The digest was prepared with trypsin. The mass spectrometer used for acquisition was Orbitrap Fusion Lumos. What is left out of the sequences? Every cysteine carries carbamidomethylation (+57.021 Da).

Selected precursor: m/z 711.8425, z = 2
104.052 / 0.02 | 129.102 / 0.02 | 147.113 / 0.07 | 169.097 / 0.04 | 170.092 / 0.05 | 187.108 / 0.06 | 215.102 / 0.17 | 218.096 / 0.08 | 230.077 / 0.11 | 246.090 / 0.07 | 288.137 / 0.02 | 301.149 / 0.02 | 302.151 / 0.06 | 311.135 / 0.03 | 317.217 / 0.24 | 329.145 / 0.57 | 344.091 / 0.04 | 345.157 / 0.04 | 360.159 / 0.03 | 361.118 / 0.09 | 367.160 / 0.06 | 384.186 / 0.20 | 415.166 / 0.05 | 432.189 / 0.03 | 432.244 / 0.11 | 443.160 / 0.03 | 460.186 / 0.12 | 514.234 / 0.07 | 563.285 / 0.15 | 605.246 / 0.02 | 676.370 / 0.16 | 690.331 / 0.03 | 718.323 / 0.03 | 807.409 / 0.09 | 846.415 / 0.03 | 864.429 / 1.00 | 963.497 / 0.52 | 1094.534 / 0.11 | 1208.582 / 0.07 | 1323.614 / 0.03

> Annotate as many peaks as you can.
y1 +K: 147.113
y3 +GL: 317.217
y4 +D: 432.244
y5 +M: 563.285
y6 +L: 676.370
y7 +M: 807.409
y8 +G: 864.429
y9 +V: 963.497
y10 +M: 1094.534
y11 +N: 1208.582
y12 +D: 1323.614
b2 +VD: 215.102
b3 +N: 329.145
b4 +M: 460.186
y1-H2O: 129.102
y8-H2O: 846.415
b3-H2O: 311.135
b4-NH3: 443.160
a2: 187.108
a3: 301.149
a4: 432.189
NM-CO internal: 218.096
DN internal: 230.077
NM internal: 246.090
MVG internal: 288.137
GML internal: 302.151
NMV internal: 345.157
LMD internal: 360.159
DNM internal: 361.118
Imm-M: 104.052

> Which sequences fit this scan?
VDNMVGMLMDGLK (near certain)

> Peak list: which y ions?
y1, y3, y4, y5, y6, y7, y8, y9, y10, y11 and y12.

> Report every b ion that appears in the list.
b2, b3 and b4.

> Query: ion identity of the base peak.
Ion y8 is the peak at m/z 864.429: the last 8 residues (GMLMDGLK), charge 1+.